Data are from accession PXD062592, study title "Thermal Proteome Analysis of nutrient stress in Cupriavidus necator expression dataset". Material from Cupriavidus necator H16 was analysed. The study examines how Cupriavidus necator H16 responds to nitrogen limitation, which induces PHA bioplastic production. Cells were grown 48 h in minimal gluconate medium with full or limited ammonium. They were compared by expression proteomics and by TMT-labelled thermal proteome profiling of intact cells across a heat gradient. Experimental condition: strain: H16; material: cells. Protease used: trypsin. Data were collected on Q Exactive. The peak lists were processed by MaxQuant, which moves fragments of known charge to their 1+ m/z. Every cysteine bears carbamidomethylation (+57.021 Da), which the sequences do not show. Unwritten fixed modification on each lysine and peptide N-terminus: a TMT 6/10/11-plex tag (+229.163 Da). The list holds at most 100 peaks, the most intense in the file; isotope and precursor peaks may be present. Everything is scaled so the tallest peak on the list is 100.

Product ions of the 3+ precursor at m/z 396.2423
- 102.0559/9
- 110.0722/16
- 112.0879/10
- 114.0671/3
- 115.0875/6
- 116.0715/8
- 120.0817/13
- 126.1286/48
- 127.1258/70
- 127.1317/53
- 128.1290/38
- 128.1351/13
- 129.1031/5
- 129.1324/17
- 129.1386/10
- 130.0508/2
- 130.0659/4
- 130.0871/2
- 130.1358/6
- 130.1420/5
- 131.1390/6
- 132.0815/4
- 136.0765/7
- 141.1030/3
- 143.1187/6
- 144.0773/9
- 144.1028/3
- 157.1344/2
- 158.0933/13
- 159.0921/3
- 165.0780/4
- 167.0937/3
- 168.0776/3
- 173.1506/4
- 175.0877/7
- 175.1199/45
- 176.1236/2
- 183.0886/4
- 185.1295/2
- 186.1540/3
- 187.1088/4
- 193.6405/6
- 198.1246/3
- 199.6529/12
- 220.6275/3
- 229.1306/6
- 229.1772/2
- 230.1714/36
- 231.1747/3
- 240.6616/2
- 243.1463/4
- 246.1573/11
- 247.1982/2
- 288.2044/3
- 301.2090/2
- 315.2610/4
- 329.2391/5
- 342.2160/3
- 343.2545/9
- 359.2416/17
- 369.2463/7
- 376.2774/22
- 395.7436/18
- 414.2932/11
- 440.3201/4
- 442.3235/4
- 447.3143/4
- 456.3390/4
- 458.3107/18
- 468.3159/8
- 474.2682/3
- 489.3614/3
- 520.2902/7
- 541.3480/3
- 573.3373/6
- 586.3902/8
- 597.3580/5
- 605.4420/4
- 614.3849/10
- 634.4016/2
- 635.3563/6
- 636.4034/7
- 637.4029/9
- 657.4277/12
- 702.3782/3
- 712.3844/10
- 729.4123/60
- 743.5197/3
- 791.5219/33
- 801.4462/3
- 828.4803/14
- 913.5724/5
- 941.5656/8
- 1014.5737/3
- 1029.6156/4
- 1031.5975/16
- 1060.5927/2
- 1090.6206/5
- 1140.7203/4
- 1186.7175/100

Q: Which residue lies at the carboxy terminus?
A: That is arginine (R).

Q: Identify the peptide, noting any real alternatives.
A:
1. RVEDVLAR 0.99

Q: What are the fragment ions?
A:
175.12 y_1
246.16 y_2
359.24 y_3
458.31 y_4
573.34 y_5
702.38 y_6
801.45 y_7
193.64 b_1^2+
614.38 b_3
729.41 b_4
828.48 b_5
941.57 b_6
158.09 y_1-NH3
229.13 y_2-NH3
342.22 y_3-NH3
468.32 b_2-NH3
597.36 b_3-NH3
712.38 b_4-NH3
586.39 a_3
913.57 a_6
1186.72 prec
102.06 immonium E
112.09 immonium R-NH3
230.17 tag ion
126.13 reporter ion
127.13 reporter ion
127.13 reporter ion
128.13 reporter ion
128.14 reporter ion
129.13 reporter ion
129.14 reporter ion
130.14 reporter ion
130.14 reporter ion
131.14 reporter ion
176.12 y_1 iso1
231.17 tag ion iso1

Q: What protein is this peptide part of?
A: Glycerol-3-phosphate dehydrogenase (H16_A2508, Q0K8S5), residues 476 to 483.